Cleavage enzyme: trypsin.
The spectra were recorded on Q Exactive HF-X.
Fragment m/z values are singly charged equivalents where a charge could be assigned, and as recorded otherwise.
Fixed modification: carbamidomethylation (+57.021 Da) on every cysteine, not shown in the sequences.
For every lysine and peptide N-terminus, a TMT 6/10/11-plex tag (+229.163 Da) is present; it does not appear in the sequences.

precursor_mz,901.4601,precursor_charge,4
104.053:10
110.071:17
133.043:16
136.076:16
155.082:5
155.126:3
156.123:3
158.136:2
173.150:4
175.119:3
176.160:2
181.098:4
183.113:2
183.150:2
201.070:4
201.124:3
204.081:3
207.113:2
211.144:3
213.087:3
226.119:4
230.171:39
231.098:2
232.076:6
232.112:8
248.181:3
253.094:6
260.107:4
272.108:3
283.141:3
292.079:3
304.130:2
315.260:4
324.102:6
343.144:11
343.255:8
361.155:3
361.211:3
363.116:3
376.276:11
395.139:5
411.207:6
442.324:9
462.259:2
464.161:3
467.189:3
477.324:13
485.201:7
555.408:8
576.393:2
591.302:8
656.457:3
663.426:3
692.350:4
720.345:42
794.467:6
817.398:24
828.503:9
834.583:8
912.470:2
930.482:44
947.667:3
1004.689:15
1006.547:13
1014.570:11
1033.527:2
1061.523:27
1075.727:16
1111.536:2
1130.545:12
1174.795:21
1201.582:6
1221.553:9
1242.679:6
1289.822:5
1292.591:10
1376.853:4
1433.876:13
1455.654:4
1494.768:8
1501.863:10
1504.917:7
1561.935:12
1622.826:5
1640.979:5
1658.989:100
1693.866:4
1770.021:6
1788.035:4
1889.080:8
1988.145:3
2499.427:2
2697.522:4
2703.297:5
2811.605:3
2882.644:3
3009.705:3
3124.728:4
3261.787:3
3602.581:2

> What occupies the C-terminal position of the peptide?
Residue: lysine (K).

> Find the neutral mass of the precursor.
3601.811 Da, obtained as 4 × (m/z − 1.00728).

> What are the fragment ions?
376.276	y(1)+ +K
477.324	y(2)+ +T
834.583	y(3)+ +K
947.667	y(4)+ +I
1004.689	y(5)+ +G
1075.727	y(6)+ +A
1174.795	y(7)+ +V
1289.822	y(8)+ +D
1376.853	y(9)+ +S
1433.876	y(10)+ +G
1504.917	y(11)+ +A
1561.935	y(12)+ +G
1658.989	y(13)+ +P
1788.035	y(14)+ +E
1889.080	y(15)+ +T
1988.145	y(16)+ +V
361.211	b(1)+ +M
462.259	b(2)+ +T
591.302	b(3)+ +E
720.345	b(4)+ +E
817.398	b(5)+ +P
930.482	b(6)+ +L
1061.523	b(7)+ +M
1221.553	b(8)+ +C
1292.591	b(9)+ +A
1455.654	b(10)+ +Y
1640.979	y(13)-H2O+
1770.021	y(14)-H2O+
912.470	b(6)-H2O+
692.350	a(4)+
1033.527	a(7)+
155.082	PG internal
183.113	VT-H2O internal
183.150	PL-CO internal
201.124	VT internal
204.081	CA-CO internal
211.144	PL internal
213.087	TE-H2O internal
226.119	PGA internal
231.098	TE internal
232.076	CA internal
232.112	CV-CO internal
260.107	CV internal
283.141	PGAG internal
292.079	MC internal
324.102	YC internal
343.144	CVT-H2O internal
361.155	CVT internal
363.116	MCA internal
395.139	CAY internal
485.201	PGAGSD internal
104.053	imm(M)
133.043	imm(C(cam))
136.076	imm(Y)
230.171	tag ion

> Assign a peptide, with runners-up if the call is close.
MTEEPLMCAYCVTEPGAGSDVAGIKTK
Confidence: secure, 99%

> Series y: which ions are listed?
y1, y2, y3, y4, y5, y6, y7, y8, y9, y10, y11, y12, y13, y14, y15 and y16.

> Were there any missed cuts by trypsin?
1 skipped, after K25.